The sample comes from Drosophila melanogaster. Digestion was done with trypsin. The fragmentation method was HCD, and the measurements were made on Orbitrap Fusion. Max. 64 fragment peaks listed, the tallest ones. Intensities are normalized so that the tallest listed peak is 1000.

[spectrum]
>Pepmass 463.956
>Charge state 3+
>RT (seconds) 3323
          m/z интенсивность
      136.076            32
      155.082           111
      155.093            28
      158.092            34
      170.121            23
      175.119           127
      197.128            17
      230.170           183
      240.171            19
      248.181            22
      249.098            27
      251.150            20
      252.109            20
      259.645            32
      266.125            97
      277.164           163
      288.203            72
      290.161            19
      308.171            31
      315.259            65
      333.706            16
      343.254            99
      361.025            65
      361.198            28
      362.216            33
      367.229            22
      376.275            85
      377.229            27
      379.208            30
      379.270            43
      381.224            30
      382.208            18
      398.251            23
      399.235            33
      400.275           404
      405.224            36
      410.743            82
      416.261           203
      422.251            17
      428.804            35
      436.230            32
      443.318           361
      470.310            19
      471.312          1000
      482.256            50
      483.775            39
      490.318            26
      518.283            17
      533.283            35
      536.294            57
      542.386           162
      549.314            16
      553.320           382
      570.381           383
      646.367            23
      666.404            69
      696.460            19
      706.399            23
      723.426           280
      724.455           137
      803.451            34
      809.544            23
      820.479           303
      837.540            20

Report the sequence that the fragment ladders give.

Given a precursor m/z of 463.956 and a charge of 3+, the neutral mass equals 1388.846 Da.

y series, C-terminal end first, starting from the mass of water plus a proton (19.018):
y1 175.119: +156.101 = R
y2 288.203: +113.084 = L/I
y3 416.261: +128.058 = Q
y4 553.320: +137.059 = H
y5 666.404: +113.084 = L/I
y6 723.426: +57.022 = G
y7 820.479: +97.053 = P
Subtract the last y ion from the whole peptide (MH+): 569.37 = a gap, left open

From a start of one proton (1.007), the b ions read from the N-terminal end:
b1 343.254: +342.247 = L/I with the terminal +229.16
b2 400.275: +57.021 = G
b3 471.312: +71.037 = A
b4 570.381: +99.069 = V
b6 724.455: +154.074 = maybe G + P; order not shown
b7 837.540: +113.085 = L/I

Matched peptide: (tmt)-IGAVPGIHQLR. Calculated mass: 1388.846 Da. These steps cannot tell L from I.

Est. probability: 0.99
Interpreted peaks: internal PG at 155.082, y1-NH3 at 158.092, y1 at 175.119, internal VP at 197.128, intact tag at 230.170, internal IH at 251.150, internal HQ at 266.125, y4(2+) at 277.164, y2 at 288.203, internal GIH at 308.171, a1 at 315.259, y5(2+) at 333.706, b1 at 343.254, y6(2+) at 362.216, internal IHQ at 379.208, y3-H2O at 398.251, y3-NH3 at 399.235, b2 at 400.275, internal PGIH at 405.224, y7(2+) at 410.743, y3 at 416.261, internal GIHQ at 436.230, a3 at 443.318, b3 at 471.312, internal PGIHQ at 533.283, y4-NH3 at 536.294, a4 at 542.386, y4 at 553.320, b4 at 570.381, internal PGIHQL at 646.367, y5 at 666.404, a6 at 696.460, y6-NH3 at 706.399, y6 at 723.426, b6 at 724.455, y7-NH3 at 803.451, a7 at 809.544, y7 at 820.479, b7 at 837.540